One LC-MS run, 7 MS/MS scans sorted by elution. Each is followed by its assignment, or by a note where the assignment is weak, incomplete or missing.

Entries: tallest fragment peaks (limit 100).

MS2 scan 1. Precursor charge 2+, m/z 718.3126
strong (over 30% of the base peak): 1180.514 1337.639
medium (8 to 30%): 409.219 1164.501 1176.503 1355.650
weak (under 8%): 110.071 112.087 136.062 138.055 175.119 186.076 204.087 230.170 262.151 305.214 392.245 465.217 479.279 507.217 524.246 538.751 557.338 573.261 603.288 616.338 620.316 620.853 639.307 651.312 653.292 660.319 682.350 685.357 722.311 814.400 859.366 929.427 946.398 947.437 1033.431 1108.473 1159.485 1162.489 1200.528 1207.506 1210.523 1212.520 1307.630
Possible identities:
  (+304.21)-SSHS(+79.97)EDFSR | 99%
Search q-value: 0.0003 | Neutral mass: 1434.611 Da
Peak labels: 110.071 -> imm(H), 112.087 -> imm(R-NH3), 175.119 -> y1, 262.151 -> y2, 305.214 -> tag ion, 392.245 -> b1, 409.219 -> y3, 465.217 -> b6-H3PO4 2+, 479.279 -> b2, 507.217 -> y4-NH3, 524.246 -> y4, 538.751 -> b7-H3PO4 2+, 616.338 -> b3, 653.292 -> y5, 685.357 -> b4-H3PO4, 722.311 -> y6-H3PO4, 814.400 -> b5-H3PO4, 859.366 -> y7-H3PO4, 929.427 -> b6-H3PO4, 946.398 -> y8-H3PO4

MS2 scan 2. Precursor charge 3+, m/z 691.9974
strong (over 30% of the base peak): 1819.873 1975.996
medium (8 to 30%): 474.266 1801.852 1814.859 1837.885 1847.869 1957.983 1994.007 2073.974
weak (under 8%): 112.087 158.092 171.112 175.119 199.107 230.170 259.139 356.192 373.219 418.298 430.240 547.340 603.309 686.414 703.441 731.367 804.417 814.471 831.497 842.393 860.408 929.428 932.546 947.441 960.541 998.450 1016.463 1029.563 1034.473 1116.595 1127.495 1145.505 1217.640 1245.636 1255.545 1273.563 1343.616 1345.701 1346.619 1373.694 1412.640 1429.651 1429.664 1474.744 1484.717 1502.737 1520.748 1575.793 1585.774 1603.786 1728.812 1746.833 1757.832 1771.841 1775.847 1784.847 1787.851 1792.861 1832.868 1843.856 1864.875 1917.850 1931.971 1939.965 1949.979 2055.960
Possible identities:
  (+304.21)-IERQES(+79.97)SEQETPTR | 95%
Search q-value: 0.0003 | Neutral mass: 2072.970 Da
Peak labels: 112.087 -> imm(R-NH3), 158.092 -> y1-NH3, 175.119 -> y1, 259.139 -> y2-NH3, 356.192 -> y3-NH3, 373.219 -> y3, 418.298 -> b1, 474.266 -> y4, 547.340 -> b2, 603.309 -> y5, 686.414 -> b3-NH3, 703.441 -> b3, 731.367 -> y6, 814.471 -> b4-NH3, 831.497 -> b4, 842.393 -> y7-H2O, 860.408 -> y7, 929.428 -> y8-H2O, 932.546 -> a5, 947.441 -> y8, 960.541 -> b5, 1016.463 -> y9-H3PO4, 1029.563 -> b6-H3PO4, 1116.595 -> b7-H3PO4, 1145.505 -> y10-H3PO4, 1245.636 -> b8-H3PO4, 1273.563 -> y11-H3PO4, 1343.616 -> b8, 1373.694 -> b9-H3PO4, 1429.664 -> y12-H3PO4, 1502.737 -> b10-H3PO4, 1603.786 -> b11-H3PO4, 2073.974 -> p

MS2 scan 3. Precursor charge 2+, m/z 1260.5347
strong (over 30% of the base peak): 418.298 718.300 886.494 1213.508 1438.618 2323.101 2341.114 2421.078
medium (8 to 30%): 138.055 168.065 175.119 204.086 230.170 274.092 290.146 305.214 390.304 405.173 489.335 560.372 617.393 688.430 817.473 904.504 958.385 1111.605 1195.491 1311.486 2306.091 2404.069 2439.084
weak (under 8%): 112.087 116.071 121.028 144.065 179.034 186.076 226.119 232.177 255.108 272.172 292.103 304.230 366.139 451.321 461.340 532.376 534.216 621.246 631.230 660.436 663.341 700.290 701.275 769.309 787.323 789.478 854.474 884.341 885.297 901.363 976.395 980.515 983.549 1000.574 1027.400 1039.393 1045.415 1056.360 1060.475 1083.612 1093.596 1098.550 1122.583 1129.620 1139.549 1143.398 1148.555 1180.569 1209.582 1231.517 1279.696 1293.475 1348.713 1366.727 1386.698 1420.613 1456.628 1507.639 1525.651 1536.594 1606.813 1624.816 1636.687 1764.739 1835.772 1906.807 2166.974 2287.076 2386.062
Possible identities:
  (+304.21)-LAAGAES(+79.97)PQPASGNS(+79.97)PSEDDR | 99%
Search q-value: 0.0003 | From protein: Protein kinase C epsilon type (Prkce, P09216) | Residues: 323-343 | Neutral mass: 2519.055 Da
Peak labels: 112.087 -> imm(R-NH3), 175.119 -> y1, 226.119 -> internal PQ, 290.146 -> y2, 305.214 -> tag ion, 390.304 -> a1, 405.173 -> y3, 418.298 -> b1, 461.340 -> a2, 489.335 -> b2, 532.376 -> a3, 534.216 -> y4, 560.372 -> b3, 617.393 -> b4, 621.246 -> y5, 660.436 -> a5, 688.430 -> b5, 700.290 -> y6-H2O, 701.275 -> y6-NH3, 718.300 -> y6, 787.323 -> y7-H3PO4, 789.478 -> a6, 817.473 -> b6, 885.297 -> y7, 886.494 -> b7-H3PO4, 901.363 -> y8-H3PO4, 958.385 -> y9-H3PO4, 983.549 -> b8-H3PO4, 1045.415 -> y10-H3PO4, 1056.360 -> y9, 1111.605 -> b9-H3PO4, 1143.398 -> y10, 1209.582 -> b9, 1213.508 -> y12-H3PO4, 1279.696 -> b11-H3PO4, 1293.475 -> y12-H2O, 1311.486 -> y12, 1366.727 -> b12-H3PO4, 1438.618 -> y14-H3PO4, 1536.594 -> y14

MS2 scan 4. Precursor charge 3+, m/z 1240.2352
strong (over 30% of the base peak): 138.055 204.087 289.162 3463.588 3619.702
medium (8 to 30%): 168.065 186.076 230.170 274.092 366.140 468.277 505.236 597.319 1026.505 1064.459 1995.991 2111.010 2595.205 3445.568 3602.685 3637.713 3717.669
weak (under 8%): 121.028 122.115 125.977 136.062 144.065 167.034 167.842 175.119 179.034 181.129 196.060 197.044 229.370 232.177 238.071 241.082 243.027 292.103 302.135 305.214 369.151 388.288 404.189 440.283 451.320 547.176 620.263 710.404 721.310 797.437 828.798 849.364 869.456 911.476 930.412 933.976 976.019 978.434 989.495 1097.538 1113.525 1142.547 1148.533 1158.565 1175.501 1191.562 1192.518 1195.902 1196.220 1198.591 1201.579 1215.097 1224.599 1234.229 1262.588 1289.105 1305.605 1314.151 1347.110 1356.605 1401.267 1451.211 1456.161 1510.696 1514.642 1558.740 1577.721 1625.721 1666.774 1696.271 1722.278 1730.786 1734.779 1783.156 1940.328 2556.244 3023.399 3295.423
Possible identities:
  (+304.21)-YELSNDATQS(+79.97)DDEEK(+304.21)LQSQQTDTDGGR | 95%
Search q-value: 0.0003 | From protein: WD repeat-containing protein 44 (Wdr44, A0A0G2K7S6) | Residues: 400-426 | Neutral mass: 3717.684 Da
Peak labels: 175.119 -> y1, 289.162 -> y3, 305.214 -> tag ion, 404.189 -> y4, 440.283 -> a1, 468.277 -> b1, 505.236 -> y5, 597.319 -> b2, 620.263 -> y6, 710.404 -> b3, 721.310 -> y7, 797.437 -> b4, 849.364 -> y8, 869.456 -> y13 2+, 911.476 -> b5, 933.976 -> y14 2+, 989.495 -> y15-H2O 2+, 1026.505 -> b6, 1064.459 -> y10, 1097.538 -> b7, 1113.525 -> y17 2+, 1158.565 -> b15-H3PO4 2+, 1175.501 -> y11-NH3, 1192.518 -> y11, 1198.591 -> b8, 1215.097 -> b16-H3PO4 2+, 1234.229 -> p-H2O 3+, 1262.588 -> y20-H3PO4 2+, 1305.605 -> y12, 1456.161 -> y24-H3PO4 2+, 1510.696 -> b11-H3PO4, 1558.740 -> b22-H3PO4 2+, 1625.721 -> b12-H3PO4, 1666.774 -> b24-H3PO4 2+, 1995.991 -> y15, 2111.010 -> y16, 2595.205 -> y21-H3PO4

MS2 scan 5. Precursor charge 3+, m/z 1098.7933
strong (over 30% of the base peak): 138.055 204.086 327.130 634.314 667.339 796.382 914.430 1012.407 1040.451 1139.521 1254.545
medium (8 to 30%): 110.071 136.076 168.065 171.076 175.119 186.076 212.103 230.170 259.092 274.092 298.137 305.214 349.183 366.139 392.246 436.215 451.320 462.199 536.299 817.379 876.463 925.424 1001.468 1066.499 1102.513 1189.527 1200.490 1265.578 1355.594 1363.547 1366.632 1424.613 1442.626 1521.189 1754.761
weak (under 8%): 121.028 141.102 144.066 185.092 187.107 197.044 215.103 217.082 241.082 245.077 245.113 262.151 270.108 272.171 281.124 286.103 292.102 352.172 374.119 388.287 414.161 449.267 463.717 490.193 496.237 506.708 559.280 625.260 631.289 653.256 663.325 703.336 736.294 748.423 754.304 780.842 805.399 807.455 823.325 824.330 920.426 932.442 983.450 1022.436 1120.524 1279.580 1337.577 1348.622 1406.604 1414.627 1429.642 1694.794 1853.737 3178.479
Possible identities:
  (+304.21)-SGSMEEDVDTSPGGDYYTSPNS(+79.97)PTSSSR | 99%
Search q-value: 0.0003 | From protein: Nuclear factor 1 (Nfic, A0A8I5Y8C6) | Residues: 356-383 | Neutral mass: 3293.358 Da
Peak labels: 136.076 -> imm(Y), 175.119 -> y1, 185.092 -> internal SP, 187.107 -> internal DV-CO, 212.103 -> internal PN, 215.103 -> internal DV, 217.082 -> internal DT, 241.082 -> internal EE-H2O, 245.077 -> internal ED, 259.092 -> internal EE, 262.151 -> y2, 305.214 -> tag ion, 327.130 -> internal PGGD, 349.183 -> y3, 352.172 -> y7-H3PO4 2+, 374.119 -> internal EED, 392.246 -> b1, 436.215 -> y4, 449.267 -> b2, 490.193 -> internal PGGDY, 506.708 -> y9 2+, 536.299 -> b3, 634.314 -> y6, 653.256 -> internal PGGDYY, 667.339 -> b4, 703.336 -> y7-H3PO4, 796.382 -> b5, 817.379 -> y8-H3PO4, 914.430 -> y9-H3PO4, 925.424 -> b6, 1001.468 -> y10-H3PO4, 1012.407 -> y9, 1022.436 -> b7-H2O, 1040.451 -> b7, 1102.513 -> y11-H3PO4, 1139.521 -> b8, 1200.490 -> y11, 1254.545 -> b9, 1265.578 -> y12-H3PO4, 1337.577 -> b10-H2O, 1355.594 -> b10, 1363.547 -> y12, 1414.627 -> a11, 1424.613 -> b11-H2O, 1442.626 -> b11, 1754.761 -> y17-H3PO4

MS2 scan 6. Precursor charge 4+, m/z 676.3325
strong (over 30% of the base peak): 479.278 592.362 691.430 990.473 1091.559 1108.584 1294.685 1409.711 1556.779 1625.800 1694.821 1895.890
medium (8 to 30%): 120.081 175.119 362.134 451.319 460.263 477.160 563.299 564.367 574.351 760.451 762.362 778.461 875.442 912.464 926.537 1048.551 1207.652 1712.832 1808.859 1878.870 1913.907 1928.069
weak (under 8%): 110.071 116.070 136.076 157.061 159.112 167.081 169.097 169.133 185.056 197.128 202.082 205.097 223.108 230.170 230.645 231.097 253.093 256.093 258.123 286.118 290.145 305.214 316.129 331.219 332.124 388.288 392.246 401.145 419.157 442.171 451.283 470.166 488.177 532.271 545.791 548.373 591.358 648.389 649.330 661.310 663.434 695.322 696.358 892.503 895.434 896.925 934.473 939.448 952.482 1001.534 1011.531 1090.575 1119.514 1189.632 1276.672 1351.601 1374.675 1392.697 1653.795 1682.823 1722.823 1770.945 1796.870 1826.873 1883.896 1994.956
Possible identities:
  (+304.21)-SSIVSNSS(+79.97)FDSVPVSLHDERR | 75%
  (+304.21)-SSIVSNS(+79.97)SFDSVPVSLHDERR | 25%
Localization is not certain.
From protein: Rap guanine nucleotide exchange factor 2 (Rapgef2, F1M386) | Residues: 1151-1171 | Neutral mass: 2701.301 Da
Peak labels for the first candidate: 110.071 -> imm(H), 120.081 -> imm(F), 169.133 -> internal VP-CO, 175.119 -> y1, 197.128 -> internal VP, 202.082 -> internal SN, 253.093 -> internal HD, 305.214 -> tag ion, 331.219 -> y2, 392.246 -> b1, 451.283 -> a2, 460.263 -> y3, 479.278 -> b2, 545.791 -> y9-H2O 2+, 564.367 -> a3, 574.351 -> b3-H2O, 592.362 -> b3, 649.330 -> internal PVSLHD, 663.434 -> a4, 691.430 -> b4, 695.322 -> y5-NH3, 696.358 -> y12-H2O 2+, 760.451 -> b5-H2O, 778.461 -> b5, 892.503 -> b6, 895.434 -> y7-NH3, 912.464 -> y7, 1011.531 -> y8, 1048.551 -> b8-H3PO4, 1090.575 -> y9-H2O, 1091.559 -> y9-NH3, 1108.584 -> y9, 1189.632 -> y10-H2O, 1207.652 -> y10, 1276.672 -> y11-H2O, 1294.685 -> y11, 1392.697 -> y12-NH3, 1409.711 -> y12, 1556.779 -> y13, 1625.800 -> y14-H3PO4, 1712.832 -> y15-H3PO4, 1826.873 -> y16-H3PO4, 1913.907 -> y17-H3PO4

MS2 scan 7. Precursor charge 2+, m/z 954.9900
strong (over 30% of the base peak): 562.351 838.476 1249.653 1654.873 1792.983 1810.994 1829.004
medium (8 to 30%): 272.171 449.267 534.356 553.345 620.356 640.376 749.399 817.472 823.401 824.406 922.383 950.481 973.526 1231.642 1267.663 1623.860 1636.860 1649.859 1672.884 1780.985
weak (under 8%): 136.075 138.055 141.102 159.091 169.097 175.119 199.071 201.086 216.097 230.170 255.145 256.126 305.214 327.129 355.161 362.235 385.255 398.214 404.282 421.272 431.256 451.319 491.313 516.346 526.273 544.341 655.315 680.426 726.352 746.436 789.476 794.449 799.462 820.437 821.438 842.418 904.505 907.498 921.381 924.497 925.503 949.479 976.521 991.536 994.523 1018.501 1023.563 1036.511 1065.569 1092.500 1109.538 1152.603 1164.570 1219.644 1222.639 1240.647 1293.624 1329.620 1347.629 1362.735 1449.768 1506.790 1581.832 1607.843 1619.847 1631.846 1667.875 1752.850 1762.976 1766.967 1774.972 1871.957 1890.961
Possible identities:
  (+304.21)-GSIPSASS(+79.97)PTSPALPR | 95%
From protein: SH3 and multiple ankyrin repeat domains protein 1 (Shank1, Q9WV48) | Residues: 1131-1146 | Neutral mass: 1907.965 Da
Peak labels: 141.102 -> internal PA-CO, 169.097 -> internal PA, 175.119 -> y1, 255.145 -> y2-NH3, 256.126 -> internal PSA, 272.171 -> y2, 305.214 -> tag ion, 362.235 -> b1, 385.255 -> y3, 421.272 -> a2, 431.256 -> b2-H2O, 449.267 -> b2, 534.356 -> a3, 544.341 -> b3-H2O, 553.345 -> y5, 562.351 -> b3, 640.376 -> y6, 746.436 -> b5, 789.476 -> a6, 799.462 -> b6-H2O, 817.472 -> b6, 838.476 -> y8, 904.505 -> b7, 907.498 -> y9-H3PO4, 973.526 -> b8-H3PO4, 994.523 -> y10-H3PO4, 1065.569 -> y11-H3PO4, 1092.500 -> y10, 1152.603 -> y12-H3PO4, 1249.653 -> y13-H3PO4, 1329.620 -> y13-H2O, 1347.629 -> y13, 1362.735 -> y14-H3PO4, 1449.768 -> y15-H3PO4

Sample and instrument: Origin (species): Rattus norvegicus. Conditions of this sample: material: hippocampus; time: young adult (8 weeks old at start); extract: phosphopeptide enrichment; tmt mix: ethanol gavage and water gavage rats; fraction: 3. Proteins were cut into peptides with trypsin. Which instrument? Q Exactive HF.